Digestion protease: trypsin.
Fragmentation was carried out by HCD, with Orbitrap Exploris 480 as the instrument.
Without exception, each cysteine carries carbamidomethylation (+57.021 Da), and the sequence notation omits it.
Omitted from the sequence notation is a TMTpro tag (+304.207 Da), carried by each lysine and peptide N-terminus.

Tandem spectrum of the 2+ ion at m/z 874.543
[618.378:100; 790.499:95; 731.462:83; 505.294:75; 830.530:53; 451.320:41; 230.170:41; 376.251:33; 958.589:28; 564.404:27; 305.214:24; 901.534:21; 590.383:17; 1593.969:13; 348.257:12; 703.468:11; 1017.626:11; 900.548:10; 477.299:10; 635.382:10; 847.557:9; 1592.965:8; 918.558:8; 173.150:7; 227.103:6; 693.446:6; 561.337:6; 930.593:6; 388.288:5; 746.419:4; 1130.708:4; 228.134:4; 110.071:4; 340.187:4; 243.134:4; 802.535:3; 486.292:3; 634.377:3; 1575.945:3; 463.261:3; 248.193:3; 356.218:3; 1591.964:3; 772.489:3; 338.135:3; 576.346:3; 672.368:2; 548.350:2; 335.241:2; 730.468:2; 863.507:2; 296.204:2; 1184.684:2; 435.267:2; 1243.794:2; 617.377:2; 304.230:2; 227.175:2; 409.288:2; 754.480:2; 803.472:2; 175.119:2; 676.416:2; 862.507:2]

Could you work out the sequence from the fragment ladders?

The 2+ precursor at m/z 874.543 corresponds to a neutral mass of 1747.071 Da.

y ions: C-terminus first, starting mass water plus a proton (19.018):
y1 451.320: +432.302 = K(+304.21)
y2 564.404: +113.084 = L/I
y3 693.446: +129.042 = E
y4 790.499: +97.053 = P
y5 918.558: +128.059 = Q
y6 1017.626: +99.068 = V
y7 1130.708: +113.082 = L/I
y8 1243.794: +113.086 = L/I
Beyond the last y ion, up to the whole peptide (MH+): 504.28 = a gap (could be A + E, after taking off the terminal +304.21, in either order)

b-ion ladder, read starting at the N-terminus, from a single proton (1.007):
b1 376.251: +375.244 = A with the terminal +304.21
b2 505.294: +129.043 = E
b3 618.378: +113.084 = L/I
b4 731.462: +113.084 = L/I
b5 830.530: +99.068 = V
b6 958.589: +128.059 = Q
b8 1184.684: +226.095 = a gap (could be E + P, in either order)
Delta (MH+ - H2O - last b): 545.38 = a gap (could be K(+304.21) + L/I, in either order)

The peptide assignment is AELIVQPELK, for which the calculated mass is 1747.074 Da. The ladders do not distinguish L from I.

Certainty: confident
Peak assignments: y_1 451.32 | y_2 564.40 | y_3 693.45 | y_4 790.50 | y_5 918.56 | y_6 1017.63 | y_7 1130.71 | y_8 1243.79 | b_1 376.25 | b_2 505.29 | b_3 618.38 | b_4 731.46 | b_5 830.53 | b_6 958.59 | b_8 1184.68 | y_3-NH3 676.42 | y_4-H2O 772.49 | y_5-H2O 900.55 | y_5-NH3 901.53 | a_1 348.26 | a_2 477.30 | a_3 590.38 | a_4 703.47 | a_5 802.54 | a_6 930.59 | internal PE 227.10 | internal LI 227.18 | internal VQ 228.13 | internal EL 243.13 | internal PEL 340.19 | internal ELI 356.22 | tag ion 305.21